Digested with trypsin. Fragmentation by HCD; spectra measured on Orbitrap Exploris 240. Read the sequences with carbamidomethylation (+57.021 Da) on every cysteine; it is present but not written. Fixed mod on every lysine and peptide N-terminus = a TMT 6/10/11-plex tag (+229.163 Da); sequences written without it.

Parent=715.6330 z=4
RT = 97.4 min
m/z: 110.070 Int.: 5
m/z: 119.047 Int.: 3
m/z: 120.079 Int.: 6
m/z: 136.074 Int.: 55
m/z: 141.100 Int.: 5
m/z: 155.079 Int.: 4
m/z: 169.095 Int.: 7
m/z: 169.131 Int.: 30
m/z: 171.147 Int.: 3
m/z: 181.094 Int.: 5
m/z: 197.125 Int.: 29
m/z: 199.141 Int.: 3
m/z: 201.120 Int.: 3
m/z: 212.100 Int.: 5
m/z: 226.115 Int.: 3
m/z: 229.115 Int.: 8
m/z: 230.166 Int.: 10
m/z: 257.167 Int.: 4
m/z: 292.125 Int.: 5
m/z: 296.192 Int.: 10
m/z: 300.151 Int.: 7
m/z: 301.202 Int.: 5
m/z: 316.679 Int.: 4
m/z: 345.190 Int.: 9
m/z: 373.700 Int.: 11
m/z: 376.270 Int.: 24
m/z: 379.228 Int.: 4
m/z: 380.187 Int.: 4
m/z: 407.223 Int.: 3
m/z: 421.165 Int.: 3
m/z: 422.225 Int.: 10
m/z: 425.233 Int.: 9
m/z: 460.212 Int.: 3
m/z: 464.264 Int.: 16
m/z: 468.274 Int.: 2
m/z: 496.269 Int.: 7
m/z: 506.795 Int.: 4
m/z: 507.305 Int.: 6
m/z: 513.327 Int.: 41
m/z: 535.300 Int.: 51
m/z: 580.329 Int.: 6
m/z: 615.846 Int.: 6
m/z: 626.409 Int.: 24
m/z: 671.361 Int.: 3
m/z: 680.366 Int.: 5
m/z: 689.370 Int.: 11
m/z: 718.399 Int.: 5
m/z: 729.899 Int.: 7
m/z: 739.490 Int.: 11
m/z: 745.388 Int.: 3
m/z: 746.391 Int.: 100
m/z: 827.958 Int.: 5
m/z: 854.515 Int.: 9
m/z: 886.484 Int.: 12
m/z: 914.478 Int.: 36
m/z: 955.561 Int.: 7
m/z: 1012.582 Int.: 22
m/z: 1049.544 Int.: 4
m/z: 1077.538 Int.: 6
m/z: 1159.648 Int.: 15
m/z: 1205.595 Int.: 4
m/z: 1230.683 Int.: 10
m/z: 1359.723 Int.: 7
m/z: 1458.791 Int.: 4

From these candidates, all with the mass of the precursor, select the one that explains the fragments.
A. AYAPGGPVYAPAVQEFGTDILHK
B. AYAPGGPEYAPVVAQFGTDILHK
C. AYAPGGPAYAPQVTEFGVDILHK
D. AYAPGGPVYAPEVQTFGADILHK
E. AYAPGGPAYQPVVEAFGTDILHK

Answer: E

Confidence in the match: 99%
Fragment matches: {"376.270": "y1", "513.327": "y2", "257.167": "y2++", "626.409": "y3", "739.490": "y4", "854.515": "y5", "955.561": "y6", "1012.582": "y7", "506.795": "y7++", "1159.648": "y8", "580.329": "y8++", "1230.683": "y9", "615.846": "y9++", "1359.723": "y10", "680.366": "y10++", "1458.791": "y11", "729.899": "y11++", "827.958": "y13++", "301.202": "b1", "464.264": "b2", "535.300": "b3", "689.370": "b5", "746.391": "b6", "914.478": "b8", "1077.538": "b9", "1205.595": "b10", "671.361": "b5-H2O", "507.305": "a3", "718.399": "a6", "886.484": "a8", "1049.544": "a9", "141.100": "internal AP-CO", "155.079": "internal PG", "169.095": "internal AP", "169.131": "internal PV-CO", "171.147": "internal VV-CO", "197.125": "internal PV", "199.141": "internal VV", "201.120": "internal VE-CO", "212.100": "internal PGG", "226.115": "internal QP", "229.115": "internal VE", "292.125": "internal YQ", "296.192": "internal PVV", "300.151": "internal VEA", "380.187": "internal PGGPA", "421.165": "internal FGTD", "425.233": "internal PVVE", "460.212": "internal PAYQ", "496.269": "internal PVVEA", "110.070": "immonium H", "120.079": "immonium F", "136.074": "immonium Y", "230.166": "intact tag"}